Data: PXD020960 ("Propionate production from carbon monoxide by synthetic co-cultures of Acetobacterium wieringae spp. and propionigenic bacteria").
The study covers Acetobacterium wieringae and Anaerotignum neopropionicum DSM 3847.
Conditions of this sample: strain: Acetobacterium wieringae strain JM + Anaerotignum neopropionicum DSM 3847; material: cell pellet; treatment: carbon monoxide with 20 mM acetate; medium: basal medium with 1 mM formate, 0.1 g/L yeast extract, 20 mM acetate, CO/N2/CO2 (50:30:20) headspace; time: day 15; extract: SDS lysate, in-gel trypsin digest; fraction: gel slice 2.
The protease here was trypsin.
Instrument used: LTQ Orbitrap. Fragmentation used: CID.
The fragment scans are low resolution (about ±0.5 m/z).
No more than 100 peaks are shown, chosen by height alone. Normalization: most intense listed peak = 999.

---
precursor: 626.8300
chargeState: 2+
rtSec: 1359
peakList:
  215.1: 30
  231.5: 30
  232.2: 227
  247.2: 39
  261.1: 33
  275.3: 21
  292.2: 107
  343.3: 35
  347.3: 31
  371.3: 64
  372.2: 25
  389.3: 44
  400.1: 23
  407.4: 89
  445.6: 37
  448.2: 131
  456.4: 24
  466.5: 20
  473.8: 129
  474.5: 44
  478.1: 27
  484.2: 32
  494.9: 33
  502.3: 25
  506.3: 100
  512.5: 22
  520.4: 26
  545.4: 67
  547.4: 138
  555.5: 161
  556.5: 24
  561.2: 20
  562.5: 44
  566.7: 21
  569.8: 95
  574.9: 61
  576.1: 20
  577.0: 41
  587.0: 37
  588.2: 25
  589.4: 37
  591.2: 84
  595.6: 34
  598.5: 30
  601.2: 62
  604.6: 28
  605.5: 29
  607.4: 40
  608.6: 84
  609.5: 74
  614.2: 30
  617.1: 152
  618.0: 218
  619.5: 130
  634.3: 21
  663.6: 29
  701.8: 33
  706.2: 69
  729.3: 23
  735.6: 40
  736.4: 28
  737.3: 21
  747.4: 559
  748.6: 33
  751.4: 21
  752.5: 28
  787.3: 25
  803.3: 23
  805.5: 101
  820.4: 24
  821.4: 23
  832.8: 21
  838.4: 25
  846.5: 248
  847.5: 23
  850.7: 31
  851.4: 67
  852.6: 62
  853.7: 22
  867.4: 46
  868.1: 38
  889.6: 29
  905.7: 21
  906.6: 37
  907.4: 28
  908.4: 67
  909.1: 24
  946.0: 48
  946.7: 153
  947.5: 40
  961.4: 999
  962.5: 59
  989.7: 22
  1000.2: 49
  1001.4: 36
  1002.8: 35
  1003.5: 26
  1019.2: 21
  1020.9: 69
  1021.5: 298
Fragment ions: y2 at 232.2; y3 at 347.3; y4 at 448.2; y5 at 547.4; y6 at 634.3; y7 at 747.4; y8 at 846.5; y9 at 961.4; b2 at 292.2; b3 at 407.4; b4 at 506.3; b5 at 619.5; b7 at 805.5; b8 at 906.6; b9 at 1021.5; b8-NH3 at 889.6; b9-H2O at 1003.5; p-H2O 2+ at 618.0; y7 13C at 748.6; y8 13C at 847.5; y9 13C at 962.5
Candidates: {"YKDVLSVTDGR": "99%"}
Formula: C54H89N15O19 | Share of listed intensity explained: 52% | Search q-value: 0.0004 | Taxon: Anaerotignum neopropionicum